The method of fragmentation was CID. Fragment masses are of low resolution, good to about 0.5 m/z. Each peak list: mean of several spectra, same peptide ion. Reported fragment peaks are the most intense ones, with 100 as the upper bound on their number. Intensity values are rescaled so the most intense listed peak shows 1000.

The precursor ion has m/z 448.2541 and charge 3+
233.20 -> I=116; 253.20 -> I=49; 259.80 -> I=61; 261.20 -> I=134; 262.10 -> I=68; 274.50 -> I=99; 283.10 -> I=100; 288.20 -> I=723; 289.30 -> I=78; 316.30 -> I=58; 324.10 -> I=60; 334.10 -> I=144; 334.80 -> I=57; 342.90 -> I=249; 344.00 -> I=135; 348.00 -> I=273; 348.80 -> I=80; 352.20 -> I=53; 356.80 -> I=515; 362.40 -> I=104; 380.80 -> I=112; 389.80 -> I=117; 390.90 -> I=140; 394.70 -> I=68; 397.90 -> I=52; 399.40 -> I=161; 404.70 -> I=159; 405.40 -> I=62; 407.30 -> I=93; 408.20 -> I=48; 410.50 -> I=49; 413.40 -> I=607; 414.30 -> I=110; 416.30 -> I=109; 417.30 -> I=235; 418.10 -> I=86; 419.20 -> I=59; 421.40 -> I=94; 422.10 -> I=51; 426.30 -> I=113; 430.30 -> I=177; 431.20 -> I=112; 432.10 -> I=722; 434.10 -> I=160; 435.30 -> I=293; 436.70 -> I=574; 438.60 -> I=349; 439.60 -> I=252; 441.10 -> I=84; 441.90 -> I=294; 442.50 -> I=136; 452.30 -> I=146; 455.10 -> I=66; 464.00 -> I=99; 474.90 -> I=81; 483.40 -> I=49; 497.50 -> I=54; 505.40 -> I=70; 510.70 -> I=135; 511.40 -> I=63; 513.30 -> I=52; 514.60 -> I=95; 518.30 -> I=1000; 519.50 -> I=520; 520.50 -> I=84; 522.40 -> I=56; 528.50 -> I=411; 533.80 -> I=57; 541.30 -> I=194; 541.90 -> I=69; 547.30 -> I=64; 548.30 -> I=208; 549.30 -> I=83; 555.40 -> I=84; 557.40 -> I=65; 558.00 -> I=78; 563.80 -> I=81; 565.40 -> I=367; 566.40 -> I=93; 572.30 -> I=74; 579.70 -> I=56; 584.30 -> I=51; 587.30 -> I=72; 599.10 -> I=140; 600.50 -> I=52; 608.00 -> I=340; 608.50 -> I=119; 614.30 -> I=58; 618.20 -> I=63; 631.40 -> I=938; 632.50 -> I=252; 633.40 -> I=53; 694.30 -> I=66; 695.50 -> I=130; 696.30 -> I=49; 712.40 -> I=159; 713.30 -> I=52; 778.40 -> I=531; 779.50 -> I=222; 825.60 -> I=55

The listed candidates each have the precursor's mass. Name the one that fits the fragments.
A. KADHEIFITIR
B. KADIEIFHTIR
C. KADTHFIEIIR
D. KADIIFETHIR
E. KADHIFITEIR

Answer: E, KADHIFITEIR.

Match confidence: 0.99
Assigned peaks:
y2 +IR 288.20
y3 +E 417.30
y4 +T 518.30
y5 +I 631.40
y5++ 316.30
y6 +F 778.40
y6++ 389.80
y9++ +DHI 572.30
y10++ +A 608.00
b4 452.30
b5 +I 565.40
b5++ 283.10
b6 +F 712.40
b6++ 356.80
b7 +I 825.60
b7++ 413.40
b8++ +T 464.00
b9++ +E 528.50
b5-H2O 547.30
y3 iso1 418.10
b5 iso1 566.40
y5 iso1 632.50
b6 iso1 713.30
y6 iso1 779.50